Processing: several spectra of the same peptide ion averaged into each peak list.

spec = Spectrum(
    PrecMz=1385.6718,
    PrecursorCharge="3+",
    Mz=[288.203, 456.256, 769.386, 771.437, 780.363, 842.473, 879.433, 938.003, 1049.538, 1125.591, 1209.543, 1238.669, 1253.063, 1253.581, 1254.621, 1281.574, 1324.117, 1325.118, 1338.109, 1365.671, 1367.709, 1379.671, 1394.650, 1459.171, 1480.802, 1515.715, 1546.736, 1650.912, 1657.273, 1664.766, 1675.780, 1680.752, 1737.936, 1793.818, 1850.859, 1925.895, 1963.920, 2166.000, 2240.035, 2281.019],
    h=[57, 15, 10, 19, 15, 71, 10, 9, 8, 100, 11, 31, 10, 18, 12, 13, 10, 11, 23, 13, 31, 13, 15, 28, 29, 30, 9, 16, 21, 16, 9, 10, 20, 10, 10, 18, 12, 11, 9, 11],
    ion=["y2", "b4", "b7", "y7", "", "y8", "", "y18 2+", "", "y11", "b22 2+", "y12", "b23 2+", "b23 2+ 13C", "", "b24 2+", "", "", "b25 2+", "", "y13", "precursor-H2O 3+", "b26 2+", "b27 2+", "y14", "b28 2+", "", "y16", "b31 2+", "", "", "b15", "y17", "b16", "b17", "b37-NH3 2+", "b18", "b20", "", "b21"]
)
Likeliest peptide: LRGEPSEGMLC[Carbamidomethyl]SFSELGISDDHSGIIELPADAPIGTDIR
How sure: high, 90%
Runners-up: none
Mods: carbamidomethylation on C11
Calculated monoisotopic mass: 4153.9936 Da
Bonds covered: 18 of 38
Taxon: Escherichia coli
Order not shown by the fragments: L1-E4, P5-E7, G8-E15, S19-D20, P29-D31, P33-D37, I38-R39

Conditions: Species sampled: Escherichia coli. The data were collected using HCD fragmentation.